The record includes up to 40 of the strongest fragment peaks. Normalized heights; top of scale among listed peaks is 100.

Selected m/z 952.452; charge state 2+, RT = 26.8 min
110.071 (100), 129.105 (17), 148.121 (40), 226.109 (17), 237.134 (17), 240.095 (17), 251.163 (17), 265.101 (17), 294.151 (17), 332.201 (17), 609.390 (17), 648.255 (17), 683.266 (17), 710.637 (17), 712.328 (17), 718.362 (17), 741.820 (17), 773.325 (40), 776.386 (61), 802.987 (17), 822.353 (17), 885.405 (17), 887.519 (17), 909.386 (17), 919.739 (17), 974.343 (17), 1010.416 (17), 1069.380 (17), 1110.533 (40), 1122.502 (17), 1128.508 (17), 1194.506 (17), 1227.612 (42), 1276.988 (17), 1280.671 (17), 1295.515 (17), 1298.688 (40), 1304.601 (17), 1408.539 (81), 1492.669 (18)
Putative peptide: [-17.0265]-QQTQHAVEGDCDIHVLK
P(correct): 0.99
Modified residues: cyclisation to pyroglutamate on the N-terminus
Calculated monoisotopic mass: 1902.8894 Da
Bonds covered: 8 of 16
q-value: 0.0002
Taxon: Bos taurus
Order taken from the database: Q1-Q2, T3-Q4, E8-D12, V15-K17
Peaks accounted for:
y5	609.39
y10	1128.51
y11	1227.61
y12	1298.69
y13^2	718.36
b2	240.10
b7	776.39
b12	1295.52
b12^2	648.26
b13	1408.54
b14^2	773.33
y1-H2O	129.11
y10-H2O	1110.53
y12-H2O	1280.67
HV internal	237.13
imm. H	110.07

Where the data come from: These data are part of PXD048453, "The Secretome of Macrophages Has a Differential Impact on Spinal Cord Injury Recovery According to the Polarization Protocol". The sample was obtained from Mus musculus. Recorded for this sample: strain: C57BL/6; material: secretome (conditioned medium) of spleen-derived macrophages; medium: RPMI with 1% penicillin-streptomycin (serum-free, 12 h conditioning). Proteins were proteolysed with trypsin. MS used: TripleTOF 6600.